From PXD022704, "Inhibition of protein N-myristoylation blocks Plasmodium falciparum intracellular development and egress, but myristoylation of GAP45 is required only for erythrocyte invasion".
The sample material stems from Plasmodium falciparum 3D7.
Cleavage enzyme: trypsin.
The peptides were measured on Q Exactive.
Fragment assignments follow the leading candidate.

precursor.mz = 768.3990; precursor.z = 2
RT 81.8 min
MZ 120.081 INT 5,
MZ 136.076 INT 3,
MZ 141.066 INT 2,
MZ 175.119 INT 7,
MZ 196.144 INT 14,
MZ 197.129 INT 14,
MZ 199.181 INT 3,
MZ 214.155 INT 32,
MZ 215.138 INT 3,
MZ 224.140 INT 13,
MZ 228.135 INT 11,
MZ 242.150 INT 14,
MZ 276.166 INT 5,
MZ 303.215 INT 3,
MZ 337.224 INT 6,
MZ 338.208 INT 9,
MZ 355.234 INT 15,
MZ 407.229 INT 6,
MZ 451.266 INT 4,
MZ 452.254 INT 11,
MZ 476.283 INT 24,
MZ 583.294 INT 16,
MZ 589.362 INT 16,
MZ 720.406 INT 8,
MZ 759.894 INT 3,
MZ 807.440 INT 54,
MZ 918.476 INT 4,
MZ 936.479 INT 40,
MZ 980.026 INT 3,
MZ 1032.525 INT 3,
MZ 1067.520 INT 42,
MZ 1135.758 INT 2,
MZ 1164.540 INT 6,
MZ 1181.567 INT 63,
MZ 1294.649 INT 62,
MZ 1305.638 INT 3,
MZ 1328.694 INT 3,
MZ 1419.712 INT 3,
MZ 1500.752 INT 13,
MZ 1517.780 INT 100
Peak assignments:
ion	m/z
y1	175.12
y2	276.17
y4	476.28
y5	589.36
y6	720.41
y7	807.44
y8	936.48
y9	1067.52
y10	1181.57
y11	1294.65
b2	242.15
b3	355.23
y8-H2O	918.48
y10-NH3	1164.54
b2-H2O	224.14
b3-H2O	337.22
b3-NH3	338.21
b4-H2O	451.27
b4-NH3	452.25
b5-NH3	583.29
a2	214.16
internal LT-H2O	197.13
internal LT	215.14
internal LN	228.14
First choice: QLLNMESMISLTR - high
Mods: none
Chemical formula: C64H114N18O21S2
Calculated mass: 1534.7847 Da
Mass error: -0.8 ppm
Explained intensity: 74%
Source protein: High molecular weight rhoptry protein 3 (RhopH3, Q8I395)
Protein positions: 490-502
Taxon: Plasmodium falciparum
Residues whose order the peaks leave open: Q1-L2, S10-L11